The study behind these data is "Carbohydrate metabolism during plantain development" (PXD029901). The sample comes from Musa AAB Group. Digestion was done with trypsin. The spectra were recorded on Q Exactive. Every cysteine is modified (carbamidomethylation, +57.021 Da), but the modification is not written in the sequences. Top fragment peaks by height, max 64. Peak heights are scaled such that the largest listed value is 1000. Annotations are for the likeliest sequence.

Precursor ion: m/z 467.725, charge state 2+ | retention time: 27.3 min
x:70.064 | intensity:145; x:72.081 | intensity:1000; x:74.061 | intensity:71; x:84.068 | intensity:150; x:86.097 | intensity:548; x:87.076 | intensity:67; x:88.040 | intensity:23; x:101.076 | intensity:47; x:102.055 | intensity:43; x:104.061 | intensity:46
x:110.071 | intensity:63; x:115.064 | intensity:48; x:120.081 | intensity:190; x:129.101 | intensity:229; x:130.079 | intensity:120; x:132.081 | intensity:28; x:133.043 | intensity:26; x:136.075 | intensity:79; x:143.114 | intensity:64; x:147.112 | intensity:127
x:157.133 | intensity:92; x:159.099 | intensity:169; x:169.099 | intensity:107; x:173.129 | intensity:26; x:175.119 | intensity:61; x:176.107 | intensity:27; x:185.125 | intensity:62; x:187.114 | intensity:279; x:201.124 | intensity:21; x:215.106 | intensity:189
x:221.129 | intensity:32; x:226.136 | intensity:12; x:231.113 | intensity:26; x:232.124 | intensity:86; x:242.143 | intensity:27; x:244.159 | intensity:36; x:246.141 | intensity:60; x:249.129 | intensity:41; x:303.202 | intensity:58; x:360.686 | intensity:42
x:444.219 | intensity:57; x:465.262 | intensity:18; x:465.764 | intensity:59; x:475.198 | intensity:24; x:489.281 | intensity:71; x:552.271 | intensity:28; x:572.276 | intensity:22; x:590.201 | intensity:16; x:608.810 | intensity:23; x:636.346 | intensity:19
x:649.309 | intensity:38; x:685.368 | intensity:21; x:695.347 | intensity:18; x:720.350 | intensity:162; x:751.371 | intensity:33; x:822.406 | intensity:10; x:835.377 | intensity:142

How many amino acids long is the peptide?
Number of residues: 8.

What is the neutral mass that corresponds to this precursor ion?
933.435 Da, obtained as 2 × (m/z − 1.00728).

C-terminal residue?
K, that is, lysine.

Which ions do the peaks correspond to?
147.112 is y1, 303.202 is y3, 489.281 is y4, 649.309 is y5, 720.350 is y6, 835.377 is y7, 215.106 is b2, 129.101 is y1-H2O, 72.081 is imm. V, 88.040 is imm. D, 133.043 is imm. C(cam)

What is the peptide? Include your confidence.
VDACWGVK (very high)

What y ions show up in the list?
y1, y3, y4, y5, y6 and y7.